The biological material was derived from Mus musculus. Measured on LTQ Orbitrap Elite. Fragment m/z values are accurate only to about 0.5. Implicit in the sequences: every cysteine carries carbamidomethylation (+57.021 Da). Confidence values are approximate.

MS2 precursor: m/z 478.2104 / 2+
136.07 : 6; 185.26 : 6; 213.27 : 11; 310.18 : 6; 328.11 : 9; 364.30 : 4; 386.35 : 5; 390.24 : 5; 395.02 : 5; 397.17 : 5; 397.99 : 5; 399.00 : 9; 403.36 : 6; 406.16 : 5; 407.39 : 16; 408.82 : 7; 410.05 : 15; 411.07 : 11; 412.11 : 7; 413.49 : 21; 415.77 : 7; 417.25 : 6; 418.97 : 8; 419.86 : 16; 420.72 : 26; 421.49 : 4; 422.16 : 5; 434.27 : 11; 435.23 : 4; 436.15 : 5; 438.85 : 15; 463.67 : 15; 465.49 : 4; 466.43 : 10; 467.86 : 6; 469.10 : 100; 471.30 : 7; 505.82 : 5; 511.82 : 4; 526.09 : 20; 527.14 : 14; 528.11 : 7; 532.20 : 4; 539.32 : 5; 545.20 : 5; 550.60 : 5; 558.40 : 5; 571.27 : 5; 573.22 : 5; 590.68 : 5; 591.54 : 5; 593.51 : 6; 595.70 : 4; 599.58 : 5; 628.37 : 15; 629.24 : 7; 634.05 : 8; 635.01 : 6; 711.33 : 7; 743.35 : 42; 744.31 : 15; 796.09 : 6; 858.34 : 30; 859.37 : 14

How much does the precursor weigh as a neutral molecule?
Neutral mass = 2 × (m/z − 1.00728) = 954.406 Da.

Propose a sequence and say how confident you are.
PDGKTET(ph)K
Confidence: 0.90
Competing matches: nothing close

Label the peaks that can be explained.
213.27 = b2; 310.18 = y2-18; 328.11 = y2; 420.72 = y7-18^2; 469.10 = p-18^2; 471.30 = a5; 628.37 = b6; 629.24 = b6+i; 711.33 = b7-98; 743.35 = y6; 744.31 = y6+i; 858.34 = y7; 859.37 = y7+i